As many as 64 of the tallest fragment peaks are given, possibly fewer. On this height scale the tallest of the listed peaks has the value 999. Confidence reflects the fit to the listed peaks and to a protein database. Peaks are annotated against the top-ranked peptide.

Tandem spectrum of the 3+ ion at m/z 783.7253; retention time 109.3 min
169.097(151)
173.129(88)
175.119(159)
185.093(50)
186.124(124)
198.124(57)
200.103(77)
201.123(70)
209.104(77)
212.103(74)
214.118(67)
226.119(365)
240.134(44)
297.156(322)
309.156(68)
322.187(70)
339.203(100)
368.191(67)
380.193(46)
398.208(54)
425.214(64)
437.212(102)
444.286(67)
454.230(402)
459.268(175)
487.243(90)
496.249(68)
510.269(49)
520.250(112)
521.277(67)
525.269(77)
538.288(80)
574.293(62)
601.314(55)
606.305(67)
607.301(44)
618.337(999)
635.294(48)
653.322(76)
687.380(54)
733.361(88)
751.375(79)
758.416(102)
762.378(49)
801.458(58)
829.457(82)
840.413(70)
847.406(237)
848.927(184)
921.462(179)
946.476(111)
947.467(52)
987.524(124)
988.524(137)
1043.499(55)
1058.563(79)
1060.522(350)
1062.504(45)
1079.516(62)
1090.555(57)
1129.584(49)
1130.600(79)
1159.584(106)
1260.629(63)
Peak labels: y5 (618.34) | internal-PQID (454.23) | internal-PQ (226.12) | y9 (1060.52) | b4 (297.16) | y7 (847.41) | y15²⁺ (848.93) | y1 (175.12) | internal-AP (169.10) | internal-VN-CO (186.12) | y8 (946.48) | y10 (1159.58) | internal-PPNQ (437.21) | internal-PQI (339.20) | y6 (733.36) | internal-TV-CO (173.13) | b3 (200.10) | b7 (653.32) | internal-PN (212.10) | y15-NH3²⁺ (840.41) | internal-TV (201.12) | y2 (322.19) | internal-PPN (309.16) | internal-AAPQ (368.19) | y4 (521.28) | internal-VN (214.12) | b5 (425.21) | y11 (1260.63) | internal-PQ-CO (198.12) | y9-NH3 (1043.50) | y5-NH3 (601.31) | internal-AAP (240.13)
Possible peptides:
1) GAAPQIDPPNQTVNVNDPAQFR: 0.99
Error: +1.3 ppm; Explained intensity: 67%; Cleavages seen: 14 of 21; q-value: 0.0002; From protein: Basement membrane proteoglycan (unc-52, Q06561); Position in protein: 1413-1434; Neutral mass: 2348.154 Da

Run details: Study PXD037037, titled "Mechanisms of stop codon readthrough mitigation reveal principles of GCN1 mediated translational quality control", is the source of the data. Organisms in this study: Caenorhabditis elegans and Homo sapiens. The peptides come from proteins digested with trypsin. Acquisition: HCD on Q Exactive HF.